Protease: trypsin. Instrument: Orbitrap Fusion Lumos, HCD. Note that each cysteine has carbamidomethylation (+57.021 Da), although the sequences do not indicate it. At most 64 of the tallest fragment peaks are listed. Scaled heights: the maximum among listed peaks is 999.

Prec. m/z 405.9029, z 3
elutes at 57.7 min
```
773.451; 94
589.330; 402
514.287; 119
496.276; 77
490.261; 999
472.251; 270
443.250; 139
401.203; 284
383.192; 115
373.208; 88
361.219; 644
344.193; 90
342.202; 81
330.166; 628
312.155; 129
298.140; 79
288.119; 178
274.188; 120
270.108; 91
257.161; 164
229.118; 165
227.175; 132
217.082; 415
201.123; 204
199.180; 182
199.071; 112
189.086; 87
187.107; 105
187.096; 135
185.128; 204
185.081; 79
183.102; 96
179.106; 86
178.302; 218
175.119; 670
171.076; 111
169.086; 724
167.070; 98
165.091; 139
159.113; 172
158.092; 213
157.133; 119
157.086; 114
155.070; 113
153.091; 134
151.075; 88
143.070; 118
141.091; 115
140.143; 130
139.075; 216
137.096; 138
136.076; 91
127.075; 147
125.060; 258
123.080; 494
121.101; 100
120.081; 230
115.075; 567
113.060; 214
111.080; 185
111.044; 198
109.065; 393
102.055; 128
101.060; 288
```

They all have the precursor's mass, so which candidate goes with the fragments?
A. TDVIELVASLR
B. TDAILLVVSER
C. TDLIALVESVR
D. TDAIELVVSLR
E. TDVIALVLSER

Chosen: C (TDLIALVESVR). Per candidate, the matched b and y ions number 2 for A, 7 for B, 10 for C, 4 for D and 2 for E.

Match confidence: 0.99
Identified fragments: 102.055 = E immonium | 158.092 = y1-NH3 | 175.119 = y1 | 189.086 = a2 | 199.071 = b2-H2O | 217.082 = b2 | 257.161 = y2-NH3 | 274.188 = y2 | 312.155 = b3-H2O | 330.166 = b3 | 342.202 = int(DLI) | 344.193 = y3-NH3 | 361.219 = y3 | 443.250 = b4 | 472.251 = y4-H2O | 490.261 = y4 | 496.276 = b5-H2O | 514.287 = b5 | 589.330 = y5 | 773.451 = y7